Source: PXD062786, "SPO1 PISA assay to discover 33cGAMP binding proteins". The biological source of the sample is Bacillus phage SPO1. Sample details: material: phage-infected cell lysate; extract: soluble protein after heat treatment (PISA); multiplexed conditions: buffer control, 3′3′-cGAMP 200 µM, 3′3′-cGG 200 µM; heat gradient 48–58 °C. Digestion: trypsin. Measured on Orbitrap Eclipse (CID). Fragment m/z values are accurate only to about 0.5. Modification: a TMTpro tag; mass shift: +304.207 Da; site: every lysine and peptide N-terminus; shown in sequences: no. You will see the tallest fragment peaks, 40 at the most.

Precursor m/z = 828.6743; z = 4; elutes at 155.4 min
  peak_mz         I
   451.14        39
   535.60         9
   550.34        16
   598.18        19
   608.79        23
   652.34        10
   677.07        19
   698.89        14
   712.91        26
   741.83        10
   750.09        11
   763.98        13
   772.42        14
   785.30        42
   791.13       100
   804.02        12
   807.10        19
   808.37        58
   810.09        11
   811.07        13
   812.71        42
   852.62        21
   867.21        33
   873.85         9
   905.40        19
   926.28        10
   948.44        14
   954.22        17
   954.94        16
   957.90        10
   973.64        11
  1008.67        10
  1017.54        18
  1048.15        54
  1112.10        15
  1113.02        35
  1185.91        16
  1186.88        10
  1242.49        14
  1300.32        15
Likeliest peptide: ANEQGVTLVINTDAHNIEM[+15.9949]LDDM[+15.9949]K (high, 90%)
Molecular formula: C127[13C]14H233N33[15N]4O49S2
Monoisotopic mass: 3310.6670 Da
Precursor mass error: +0.3 ppm
Cleavages seen: 7 of 23
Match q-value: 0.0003
What each peak is:
y1: 451.14
y2: 598.18
b17 2+: 1048.15
b18 2+: 1113.02
b19 2+: 1185.91
b20 2+: 1242.49
b21 2+: 1300.32
b12-H2O 2+ or y17-H2O 3+: 763.98